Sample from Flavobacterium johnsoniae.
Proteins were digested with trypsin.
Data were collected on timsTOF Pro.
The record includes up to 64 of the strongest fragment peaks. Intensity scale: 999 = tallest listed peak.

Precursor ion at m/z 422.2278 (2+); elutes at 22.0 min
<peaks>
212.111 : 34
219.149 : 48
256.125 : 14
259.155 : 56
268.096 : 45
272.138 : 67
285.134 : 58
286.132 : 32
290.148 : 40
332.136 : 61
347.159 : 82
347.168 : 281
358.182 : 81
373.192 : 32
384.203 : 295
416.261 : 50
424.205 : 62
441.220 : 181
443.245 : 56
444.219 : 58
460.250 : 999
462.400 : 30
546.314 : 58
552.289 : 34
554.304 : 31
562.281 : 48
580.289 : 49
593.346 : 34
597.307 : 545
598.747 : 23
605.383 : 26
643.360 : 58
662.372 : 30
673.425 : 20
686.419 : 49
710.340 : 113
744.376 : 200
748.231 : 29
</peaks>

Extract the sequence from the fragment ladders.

The neutral mass calculated from the precursor m/z 422.2278 and charge 2+ is 842.441 Da.

Start at 19.018 (water plus a proton) and follow the y series from the C-terminus:
y2 290.148: +271.130 = a gap consistent with D + R
y3 347.168: +57.020 = G
y4 460.250: +113.082 = L/I
y5 597.307: +137.057 = H
y6 744.376: +147.069 = F
Mass difference, last y ion to MH+: 99.07 = V

b series, read from the N-terminus, starting from a proton (1.007):
b? 384.203: +383.196 = a gap of unknown composition
b? 554.304: +170.101 = a gap consistent with A + V, or G + L/I
MH+ minus water minus the last b ion: 271.13 = a gap consistent with D + R

Reading, N- to C-terminus: VFHLG[271.130] (unresolved stretches are given as masses). L stands for leucine or isoleucine, which have the same mass.

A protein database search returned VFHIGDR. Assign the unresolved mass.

The gap of 271.130 is DR, calculated 271.128.
Peptide mass: 842.440 Da (calculated).

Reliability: 99%
Interpreted peaks:
* 290.148 = y2
* 347.168 = y3
* 460.250 = y4
* 597.307 = y5
* 744.376 = y6
* 384.203 = b3
* 554.304 = b5
* 272.138 = y2-H2O
* 580.289 = y5-NH3
* 219.149 = a2
* 285.134 = internal FH